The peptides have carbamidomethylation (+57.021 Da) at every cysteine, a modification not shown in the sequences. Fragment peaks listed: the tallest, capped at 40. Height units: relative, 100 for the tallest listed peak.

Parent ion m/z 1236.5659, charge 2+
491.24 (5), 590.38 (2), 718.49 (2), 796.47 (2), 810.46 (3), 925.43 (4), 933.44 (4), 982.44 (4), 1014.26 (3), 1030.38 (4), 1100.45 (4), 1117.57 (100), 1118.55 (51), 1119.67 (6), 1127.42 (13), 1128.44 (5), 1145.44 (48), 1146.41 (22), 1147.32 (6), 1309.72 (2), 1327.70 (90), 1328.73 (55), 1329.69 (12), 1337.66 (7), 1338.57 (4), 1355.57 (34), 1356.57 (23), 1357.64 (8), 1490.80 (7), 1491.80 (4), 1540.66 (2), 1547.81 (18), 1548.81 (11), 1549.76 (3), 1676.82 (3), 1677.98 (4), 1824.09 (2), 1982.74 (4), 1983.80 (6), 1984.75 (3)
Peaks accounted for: y4+ = 491.24; y5+ +V = 590.38; y6+ +Q = 718.49; y8+ +SQ = 933.44; y10+ +PS = 1117.57; y12+ +PI = 1327.70; y13+ +Y = 1490.80; y14+ +G = 1547.81; y15+ +E = 1676.82; y16+ +F = 1824.09; b6+ = 796.47; b7+ +E = 925.43; b8+ +G = 982.44; b9+ +Y = 1145.44; b11+ +PI = 1355.57; y10-NH3+ = 1100.45; y12-H2O+ = 1309.72; b9-H2O+ = 1127.42; b11-H2O+ = 1337.66; y10+ isotope = 1118.55; b9+ isotope = 1146.41; y12+ isotope = 1328.73; b11+ isotope = 1356.57; y13+ isotope = 1491.80; y14+ isotope = 1548.81
Proposed peptides:
1. DLMCEFEGYPIPSSQQVAWSK - 0.99
Bonds covered: 10 of 20
Order not fixed by the main ion series: D1-E5, P10-I11, P12-S13, S14-Q15, A18-K21

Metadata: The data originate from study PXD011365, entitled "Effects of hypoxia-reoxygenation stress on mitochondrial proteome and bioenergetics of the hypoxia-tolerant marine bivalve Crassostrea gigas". The sample was prepared from Magallana gigas. Experimental condition: material: gill mitochondria; extract: phosphoprotein-enriched mitochondrial proteins. Peptides were produced with trypsin as the protease. Low-resolution MS/MS; allow 0.5 m/z on fragment masses.